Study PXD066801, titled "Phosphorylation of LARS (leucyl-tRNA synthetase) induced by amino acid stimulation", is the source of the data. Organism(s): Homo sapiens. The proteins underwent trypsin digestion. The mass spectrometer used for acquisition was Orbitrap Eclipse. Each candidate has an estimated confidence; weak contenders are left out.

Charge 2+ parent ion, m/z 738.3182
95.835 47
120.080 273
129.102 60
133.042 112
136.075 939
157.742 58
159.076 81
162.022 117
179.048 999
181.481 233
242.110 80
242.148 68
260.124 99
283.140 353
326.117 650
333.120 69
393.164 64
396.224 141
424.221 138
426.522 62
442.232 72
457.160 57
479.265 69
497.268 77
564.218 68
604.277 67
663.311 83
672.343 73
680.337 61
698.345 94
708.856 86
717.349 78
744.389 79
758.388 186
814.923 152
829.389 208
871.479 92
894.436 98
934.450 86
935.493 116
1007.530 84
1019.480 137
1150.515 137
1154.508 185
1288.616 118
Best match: SAYPGQITSNMFC[+57.0215]
Probability: 0.99
Theoretical neutral mass: 1474.6221 Da
Matched intensity: 60%
Bond coverage: 7 of 12
Organism: Bos taurus
Peptide ends: one end was not made by the enzyme
Order not shown by the fragments: S1-A2, P4-Q6, T8-N10
Marked peaks:
95.835 47 unknown
120.080 273 imm. F
129.102 60 unknown
133.042 112 imm. C(cam)
136.075 939 imm. Y
157.742 58 unknown
159.076 81 b2
162.022 117 unknown
179.048 999 y1
181.481 233 unknown
242.110 80 unknown
242.148 68 int QI
260.124 99 unknown
283.140 353 int PGQ
326.117 650 y2
333.120 69 int SNM
393.164 64 unknown
396.224 141 int PGQI
424.221 138 unknown
426.522 62 unknown
442.232 72 unknown
457.160 57 y3
479.265 69 unknown
497.268 77 unknown
564.218 68 unknown
604.277 67 b6
663.311 83 unknown
672.343 73 unknown
680.337 61 unknown
698.345 94 unknown
708.856 86 unknown
717.349 78 b7
744.389 79 unknown
758.388 186 unknown
814.923 152 unknown
829.389 208 unknown
871.479 92 unknown
894.436 98 unknown
934.450 86 unknown
935.493 116 unknown
1007.530 84 unknown
1019.480 137 b10
1150.515 137 b11
1154.508 185 y10
1288.616 118 unknown